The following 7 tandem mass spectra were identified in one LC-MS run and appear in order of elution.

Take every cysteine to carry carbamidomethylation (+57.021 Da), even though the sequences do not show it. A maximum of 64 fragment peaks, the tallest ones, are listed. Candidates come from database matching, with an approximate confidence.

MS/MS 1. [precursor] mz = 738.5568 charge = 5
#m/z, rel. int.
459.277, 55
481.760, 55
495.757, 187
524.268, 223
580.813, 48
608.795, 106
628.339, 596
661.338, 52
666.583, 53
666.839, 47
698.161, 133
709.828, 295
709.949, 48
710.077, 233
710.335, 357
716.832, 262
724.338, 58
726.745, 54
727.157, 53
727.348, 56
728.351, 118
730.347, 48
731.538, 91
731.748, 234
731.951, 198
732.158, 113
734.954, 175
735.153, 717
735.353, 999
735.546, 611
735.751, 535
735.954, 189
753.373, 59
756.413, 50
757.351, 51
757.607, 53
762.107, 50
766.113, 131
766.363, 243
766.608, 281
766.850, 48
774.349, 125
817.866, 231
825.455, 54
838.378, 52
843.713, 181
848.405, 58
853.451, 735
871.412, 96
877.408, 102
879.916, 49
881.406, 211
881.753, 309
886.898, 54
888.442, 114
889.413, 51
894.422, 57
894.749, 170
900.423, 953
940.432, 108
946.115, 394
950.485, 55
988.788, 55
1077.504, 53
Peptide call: QRLTEPQHGLGSQRDLTHSDSESSLHMSDRQR
Match confidence: 90%
Fragment assignments:
459.277: y3
495.757: b8++
524.268: b9++
580.813: b10++
608.795: y10++
628.339: b5
661.338: y5
716.832: y12++
734.954: precursor-H2O^5
735.153: precursor-NH3^5
735.353: precursor-NH3^5 13C
774.349: y13++
817.866: y14++
825.455: a7
843.713: y22+++
853.451: b7
881.406: y23+++
900.423: y24+++
946.115: y25+++
950.485: b17-H2O++
988.788: y26+++
1077.504: b29+++

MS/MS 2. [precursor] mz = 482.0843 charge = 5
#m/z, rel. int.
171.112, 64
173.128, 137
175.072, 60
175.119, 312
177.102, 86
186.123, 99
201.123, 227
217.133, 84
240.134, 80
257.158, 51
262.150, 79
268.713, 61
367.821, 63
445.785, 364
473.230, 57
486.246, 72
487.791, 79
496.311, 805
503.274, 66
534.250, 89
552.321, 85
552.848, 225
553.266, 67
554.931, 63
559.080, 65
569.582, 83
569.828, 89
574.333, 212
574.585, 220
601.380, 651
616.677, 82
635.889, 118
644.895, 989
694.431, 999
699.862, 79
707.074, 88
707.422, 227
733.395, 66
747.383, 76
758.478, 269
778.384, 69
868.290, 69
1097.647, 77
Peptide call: ISSGKSSPFKVSPLTFGRKKVR
Match confidence: 90%
Fragment assignments:
173.128: a2
175.072: int(SS)
175.119: y1
186.123: int(GK)
201.123: b2
257.158: y2-NH3
445.785: y7++
496.311: y8++
552.848: y9++
601.380: y10++
635.889: y11-H2O++
644.895: y11++
694.431: y12++
758.478: y13++

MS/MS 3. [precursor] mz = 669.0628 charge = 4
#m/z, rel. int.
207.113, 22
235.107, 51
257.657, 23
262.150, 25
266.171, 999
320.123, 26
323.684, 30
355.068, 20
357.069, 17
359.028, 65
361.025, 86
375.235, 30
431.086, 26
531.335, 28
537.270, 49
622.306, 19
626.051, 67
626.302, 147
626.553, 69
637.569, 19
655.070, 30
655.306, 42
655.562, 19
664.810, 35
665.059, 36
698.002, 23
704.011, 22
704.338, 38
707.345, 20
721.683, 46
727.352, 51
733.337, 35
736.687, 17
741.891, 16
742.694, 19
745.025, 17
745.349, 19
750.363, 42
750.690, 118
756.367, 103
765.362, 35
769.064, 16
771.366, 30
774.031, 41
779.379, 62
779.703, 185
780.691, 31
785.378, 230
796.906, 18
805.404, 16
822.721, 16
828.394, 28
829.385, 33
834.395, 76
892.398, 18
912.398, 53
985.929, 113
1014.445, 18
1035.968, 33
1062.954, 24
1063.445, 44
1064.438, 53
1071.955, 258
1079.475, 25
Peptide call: GDFSSANNRDNTYNRVSEDLRSR
Match confidence: 90%
Fragment assignments:
207.113: int(FS-CO)
235.107: int(FS)
257.657: y4-NH3++
262.150: y2
266.171: y4++
320.123: b3
323.684: y5++
531.335: y4
537.270: y13+++
626.051: y21++++
626.302: y21++++ 13C
626.553: y21++++ 13C2
664.810: precursor-NH3++++
665.059: precursor-NH3++++ 13C
727.352: y18+++
756.367: y19+++
785.378: y20+++
805.404: y13++
834.395: y21+++
1014.445: b18++
1062.954: b19-H2O++
1063.445: b19-NH3++
1064.438: b10
1071.955: b19++

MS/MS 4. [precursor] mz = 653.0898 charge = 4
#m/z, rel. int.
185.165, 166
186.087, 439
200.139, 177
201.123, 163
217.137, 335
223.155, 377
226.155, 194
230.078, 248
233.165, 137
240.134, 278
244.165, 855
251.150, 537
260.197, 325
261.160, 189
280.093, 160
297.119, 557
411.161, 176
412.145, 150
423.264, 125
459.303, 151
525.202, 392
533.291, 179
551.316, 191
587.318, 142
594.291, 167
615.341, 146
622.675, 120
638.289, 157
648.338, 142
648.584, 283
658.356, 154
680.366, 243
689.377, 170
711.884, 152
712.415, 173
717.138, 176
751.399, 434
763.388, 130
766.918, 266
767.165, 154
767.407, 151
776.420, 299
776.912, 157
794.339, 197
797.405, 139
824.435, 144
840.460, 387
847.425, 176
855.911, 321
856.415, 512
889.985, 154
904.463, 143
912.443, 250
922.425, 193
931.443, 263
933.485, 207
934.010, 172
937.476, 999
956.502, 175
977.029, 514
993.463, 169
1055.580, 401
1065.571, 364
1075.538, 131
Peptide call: QGQDNLSSVKETQKKWAEQYLK at M+1
Match confidence: 90%
Fragment assignments:
186.087: b2
201.123: int(LS)
230.078: int(DN)
260.197: y2
297.119: b3-NH3
411.161: b4-H2O
412.145: b4-NH3
423.264: y3
525.202: b5-H2O
533.291: y8++
551.316: y4
622.675: y15+++
638.289: b6-H2O
648.338: precursor-H2O++++
648.584: precursor-NH3++++
680.366: y5
689.377: y17+++
711.884: y11++
751.399: y6
763.388: b14-H2O++
767.407: y12-H2O++
776.420: y12++
840.460: y13++
889.985: y14++
937.476: y7
977.029: y16++
1065.571: y8

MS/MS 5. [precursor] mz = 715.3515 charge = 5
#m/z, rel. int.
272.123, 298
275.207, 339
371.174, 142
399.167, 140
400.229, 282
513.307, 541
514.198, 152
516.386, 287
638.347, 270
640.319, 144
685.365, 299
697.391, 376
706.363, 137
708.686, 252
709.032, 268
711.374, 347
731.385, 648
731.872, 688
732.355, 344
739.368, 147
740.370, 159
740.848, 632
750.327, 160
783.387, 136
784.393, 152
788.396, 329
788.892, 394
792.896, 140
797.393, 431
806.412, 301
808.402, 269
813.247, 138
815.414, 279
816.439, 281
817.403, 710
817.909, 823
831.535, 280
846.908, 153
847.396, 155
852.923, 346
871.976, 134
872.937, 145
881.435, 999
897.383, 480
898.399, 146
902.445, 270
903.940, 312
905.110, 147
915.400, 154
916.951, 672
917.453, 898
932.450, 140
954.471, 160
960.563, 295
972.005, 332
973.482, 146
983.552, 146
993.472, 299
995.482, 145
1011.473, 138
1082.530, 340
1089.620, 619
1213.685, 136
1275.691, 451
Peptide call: EMGVDVHFPKAEASIQAGAGDGEWEESEVKLKK at M+1
Match confidence: 85%
Runners-up: EMGVDVHFPKAEASIQ(+0.98)AGAGDGEWEESEVKLKK (confidence 5%)
A deamidated peptide is hard to tell from a heavier isotope of the unmodified one.
Fragment assignments (first sequence):
272.123: int(GVD)
275.207: y2
399.167: b4-H2O
514.198: b5-H2O
516.386: y4
638.347: y10++
731.385: y12++
740.848: b14-H2O++
750.327: b7-H2O
788.892: y13++
797.393: b15-H2O++
808.402: y14-H2O++
817.403: y14++
817.909: y14++ 13C
831.535: y7
852.923: y15++
881.435: y16++
897.383: b8-H2O
915.400: b8
916.951: y17++
917.453: y17++ 13C
960.563: y8
1089.620: y9
1275.691: y10

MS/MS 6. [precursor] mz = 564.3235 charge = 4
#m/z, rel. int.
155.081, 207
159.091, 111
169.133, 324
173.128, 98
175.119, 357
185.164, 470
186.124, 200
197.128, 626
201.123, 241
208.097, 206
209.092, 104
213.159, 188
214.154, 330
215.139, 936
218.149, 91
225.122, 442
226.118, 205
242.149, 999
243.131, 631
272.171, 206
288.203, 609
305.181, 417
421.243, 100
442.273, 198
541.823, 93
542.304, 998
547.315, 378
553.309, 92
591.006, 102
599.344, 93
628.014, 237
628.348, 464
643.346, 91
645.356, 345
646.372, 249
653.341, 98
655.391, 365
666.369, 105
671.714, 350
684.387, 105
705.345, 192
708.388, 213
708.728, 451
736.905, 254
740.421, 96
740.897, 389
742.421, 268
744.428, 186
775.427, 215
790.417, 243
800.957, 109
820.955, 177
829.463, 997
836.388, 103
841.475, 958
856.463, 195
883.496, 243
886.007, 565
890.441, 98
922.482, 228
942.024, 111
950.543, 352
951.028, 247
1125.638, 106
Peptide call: LQIEIGKLRAELDEVNKSAK
Match confidence: 99%
Fragment assignments:
201.123: y2-NH3
214.154: a2
218.149: y2
225.122: b2-NH3
242.149: b2
305.181: y3
547.315: y5
553.309: y15+++
591.006: y16+++
671.714: y18+++
736.905: y13++
740.421: b13++
775.427: y7
800.957: y14++
820.955: y15-NH3++
829.463: y15++
886.007: y16++

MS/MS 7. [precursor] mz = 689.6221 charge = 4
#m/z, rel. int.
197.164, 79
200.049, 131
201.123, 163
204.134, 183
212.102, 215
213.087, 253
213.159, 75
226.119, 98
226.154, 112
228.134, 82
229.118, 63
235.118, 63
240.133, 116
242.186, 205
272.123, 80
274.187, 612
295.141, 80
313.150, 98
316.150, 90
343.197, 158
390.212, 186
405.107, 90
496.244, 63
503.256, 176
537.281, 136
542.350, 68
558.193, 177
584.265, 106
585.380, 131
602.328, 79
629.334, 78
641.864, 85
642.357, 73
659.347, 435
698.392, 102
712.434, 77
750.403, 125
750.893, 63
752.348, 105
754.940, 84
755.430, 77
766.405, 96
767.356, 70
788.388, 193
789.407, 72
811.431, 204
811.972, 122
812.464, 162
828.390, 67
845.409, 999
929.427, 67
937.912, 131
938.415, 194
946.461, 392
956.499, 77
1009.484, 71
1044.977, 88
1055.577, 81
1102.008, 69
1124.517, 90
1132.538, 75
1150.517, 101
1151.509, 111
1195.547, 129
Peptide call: VKDPNSGLPKFVLINWTGEGVNDVR at M+1
Match confidence: 90%
Fragment assignments:
212.102: int(PN)
213.087: int(DP)
213.159: int(VL)
226.154: int(PK)
228.134: int(IN)
274.187: y2
343.197: b3
503.256: y4
585.380: int(PKFVL)
602.328: y5
641.864: b12++
659.347: y6
698.392: b13++
754.940: b14++
788.388: y7
811.431: b8
811.972: b15++
828.390: y8-NH3
845.409: y8
929.427: y9-NH3
946.461: y9
1132.538: y10

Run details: The material is from Homo sapiens. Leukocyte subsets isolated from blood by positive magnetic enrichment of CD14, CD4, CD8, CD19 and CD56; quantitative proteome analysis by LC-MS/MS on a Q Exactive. Conditions of this sample: clinical group: rheumatoid arthritis; material: CD14+ monocytes; method: LC-MS/MS Q Exactive. The digestion used trypsin. Note that fragmentation was by HCD.